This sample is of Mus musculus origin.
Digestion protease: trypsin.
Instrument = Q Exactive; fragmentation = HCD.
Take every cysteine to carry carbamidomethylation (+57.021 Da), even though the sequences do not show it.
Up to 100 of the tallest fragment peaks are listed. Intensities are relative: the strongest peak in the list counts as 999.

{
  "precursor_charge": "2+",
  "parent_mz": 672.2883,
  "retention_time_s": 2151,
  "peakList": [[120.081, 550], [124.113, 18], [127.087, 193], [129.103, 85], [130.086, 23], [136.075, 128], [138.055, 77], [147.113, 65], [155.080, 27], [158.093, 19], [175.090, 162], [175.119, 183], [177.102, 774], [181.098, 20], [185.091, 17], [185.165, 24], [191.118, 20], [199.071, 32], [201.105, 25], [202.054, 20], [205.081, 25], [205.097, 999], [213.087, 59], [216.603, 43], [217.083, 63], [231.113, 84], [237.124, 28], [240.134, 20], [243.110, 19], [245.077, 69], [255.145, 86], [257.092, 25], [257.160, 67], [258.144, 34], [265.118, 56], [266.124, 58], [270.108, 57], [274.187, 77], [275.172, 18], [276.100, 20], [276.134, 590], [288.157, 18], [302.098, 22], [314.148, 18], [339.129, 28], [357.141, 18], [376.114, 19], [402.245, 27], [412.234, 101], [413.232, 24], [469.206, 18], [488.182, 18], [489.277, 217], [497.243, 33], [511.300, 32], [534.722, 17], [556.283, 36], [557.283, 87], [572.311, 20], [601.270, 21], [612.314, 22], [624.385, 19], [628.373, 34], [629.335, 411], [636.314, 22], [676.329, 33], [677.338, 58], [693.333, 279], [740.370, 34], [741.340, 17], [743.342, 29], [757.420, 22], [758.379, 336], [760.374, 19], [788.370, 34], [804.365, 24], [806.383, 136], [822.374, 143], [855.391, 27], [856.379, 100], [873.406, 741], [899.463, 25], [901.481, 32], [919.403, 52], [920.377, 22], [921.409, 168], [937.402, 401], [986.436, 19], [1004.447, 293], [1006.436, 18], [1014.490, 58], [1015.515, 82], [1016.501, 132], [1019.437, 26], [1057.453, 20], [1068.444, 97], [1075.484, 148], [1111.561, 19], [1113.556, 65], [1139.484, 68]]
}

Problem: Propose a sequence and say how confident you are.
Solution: GFAMDEGM[+15.9949]SQVR, 0.99

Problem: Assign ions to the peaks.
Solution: [(120.081, "immonium F"), (158.093, "y1-NH3"), (175.119, "y1"), (177.102, "a2"), (205.097, "b2"), (217.083, "internal DE-CO"), (245.077, "internal DE"), (257.160, "y2-NH3"), (274.187, "y2"), (276.134, "b3"), (302.098, "internal DEG"), (376.114, "internal MDE"), (402.245, "y3"), (469.206, "y8++"), (489.277, "y4"), (534.722, "y9++"), (572.311, "y5-CH4SO"), (629.335, "y6-CH4SO"), (636.314, "y5"), (693.333, "y6"), (758.379, "y7-CH4SO"), (804.365, "y7-H2O"), (822.374, "y7"), (873.406, "y8-CH4SO"), (920.377, "y8-NH3"), (937.402, "y8"), (1004.447, "y9-CH4SO"), (1068.444, "y9"), (1075.484, "y10-CH4SO"), (1139.484, "y10")]